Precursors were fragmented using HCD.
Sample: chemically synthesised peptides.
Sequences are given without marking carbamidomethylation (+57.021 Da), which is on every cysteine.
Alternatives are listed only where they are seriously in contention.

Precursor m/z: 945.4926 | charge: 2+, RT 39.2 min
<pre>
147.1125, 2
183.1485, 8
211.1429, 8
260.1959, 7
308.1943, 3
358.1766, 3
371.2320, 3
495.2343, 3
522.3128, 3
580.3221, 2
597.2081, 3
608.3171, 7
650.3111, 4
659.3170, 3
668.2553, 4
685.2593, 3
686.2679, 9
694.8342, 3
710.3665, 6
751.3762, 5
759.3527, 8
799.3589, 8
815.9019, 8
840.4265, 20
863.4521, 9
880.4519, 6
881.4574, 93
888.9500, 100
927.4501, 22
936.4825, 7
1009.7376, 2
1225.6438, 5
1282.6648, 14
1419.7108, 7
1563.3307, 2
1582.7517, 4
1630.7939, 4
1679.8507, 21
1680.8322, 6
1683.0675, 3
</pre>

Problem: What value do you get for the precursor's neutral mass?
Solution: The neutral mass is 1888.971 Da, from (m/z − 1.00728) × 2.

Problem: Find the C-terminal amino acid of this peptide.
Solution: Lysine (K)

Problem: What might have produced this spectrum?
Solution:
1. IPPYHGPYYQTLAEIK	0.99

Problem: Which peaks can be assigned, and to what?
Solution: 888.9500 [y15^2] | 1679.8507 [y14] | 840.4265 [y14^2] | 1282.6648 [y11] | 815.9019 [b14^2] | 183.1485 [a2] | 211.1429 [b2] | 1419.7108 [y12] | 260.1959 [y2] | 936.4825 [p-H2O^2] | 608.3171 [b5] | 710.3665 [y12^2] | 1225.6438 [y10] | 751.3762 [b13^2] | 1630.7939 [b14] | 650.3111 [b11-H2O^2] | 495.2343 [internal PPYH] | 659.3170 [b11^2] | 358.1766 [internal PPY] | 308.1943 [b3] | 371.2320 [y3-H2O] | 580.3221 [a5] | 147.1125 [y1]

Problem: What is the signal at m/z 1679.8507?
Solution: That's y14 at m/z 1679.8507, in other words the last 14 residues (PYHGPYYQTLAEIK), charge 1+.

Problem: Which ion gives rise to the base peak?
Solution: The signal at m/z 888.9500 is annotated y15^2: the last 15 residues (PPYHGPYYQTLAEIK), charge 2+.

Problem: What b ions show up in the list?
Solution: b2, b3, b5, b11, b13 and b14.

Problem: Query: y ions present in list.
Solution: y1, y2, y10, y11, y12, y14 and y15.